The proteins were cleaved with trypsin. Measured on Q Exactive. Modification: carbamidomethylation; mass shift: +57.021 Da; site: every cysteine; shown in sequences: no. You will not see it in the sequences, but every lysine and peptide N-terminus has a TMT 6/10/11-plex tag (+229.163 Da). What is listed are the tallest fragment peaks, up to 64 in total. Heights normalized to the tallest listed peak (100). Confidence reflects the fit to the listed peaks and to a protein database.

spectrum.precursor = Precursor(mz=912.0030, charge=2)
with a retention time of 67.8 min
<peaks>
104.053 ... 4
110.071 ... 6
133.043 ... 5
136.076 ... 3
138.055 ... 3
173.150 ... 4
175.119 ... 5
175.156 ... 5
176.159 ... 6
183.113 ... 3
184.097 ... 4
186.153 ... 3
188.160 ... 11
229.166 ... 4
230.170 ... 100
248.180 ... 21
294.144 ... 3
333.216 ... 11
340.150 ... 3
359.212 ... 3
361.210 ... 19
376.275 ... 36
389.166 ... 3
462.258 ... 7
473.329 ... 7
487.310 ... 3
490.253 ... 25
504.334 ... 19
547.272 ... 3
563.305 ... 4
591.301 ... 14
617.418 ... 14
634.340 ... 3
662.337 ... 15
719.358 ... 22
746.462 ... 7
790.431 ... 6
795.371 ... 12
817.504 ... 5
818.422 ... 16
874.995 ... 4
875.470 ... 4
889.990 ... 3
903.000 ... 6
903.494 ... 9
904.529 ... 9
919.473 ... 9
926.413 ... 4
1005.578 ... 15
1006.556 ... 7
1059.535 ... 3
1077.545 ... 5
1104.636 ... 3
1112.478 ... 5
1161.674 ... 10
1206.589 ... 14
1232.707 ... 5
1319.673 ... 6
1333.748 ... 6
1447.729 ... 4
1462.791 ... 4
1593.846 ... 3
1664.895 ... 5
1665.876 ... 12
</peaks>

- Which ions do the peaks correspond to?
  376.275: y1 +K; 504.334: y2 +Q; 617.418: y3 +I; 746.462: y4 +E; 817.504: y5 +A; 904.529: y6 +S; 1005.578: y7 +T; 1104.636: y8 +V; 1161.674: y9 +G; 1232.707: y10 +A; 1333.748: y11 +T; 1462.791: y12 +E; 361.210: b1 +M; 490.253: b2 +E; 591.301: b3 +T; 662.337: b4 +A; 719.358: b5 +G; 818.422: b6 +V; 919.473: b7 +T; 1077.545: b9 +SA; 1206.589: b10 +E; 1319.673: b11 +I; 1447.729: b12 +Q; 487.310: y2-17; 1059.535: b9-18; 333.216: a1; 462.258: a2; 563.305: a3; 634.340: a4; 790.431: a6; 903.000: prec-18(2+); 903.494: prec-17(2+); 389.166: int(TSAE); 104.053: M immonium; 230.170: tag ion

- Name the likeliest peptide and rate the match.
  METAGVTSAEIQK 99%

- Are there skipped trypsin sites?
  No missed sites.

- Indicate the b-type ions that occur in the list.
  b1, b2, b3, b4, b5, b6, b7, b9, b10, b11 and b12.

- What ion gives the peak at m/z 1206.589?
  You are looking at b10 at m/z 1206.589, which corresponds to the first 10 residues (METAGVTSAE), charge 1+.

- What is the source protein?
  Complement component 8, alpha polypeptide (C8A, Q2KIH5), residues 365 to 377.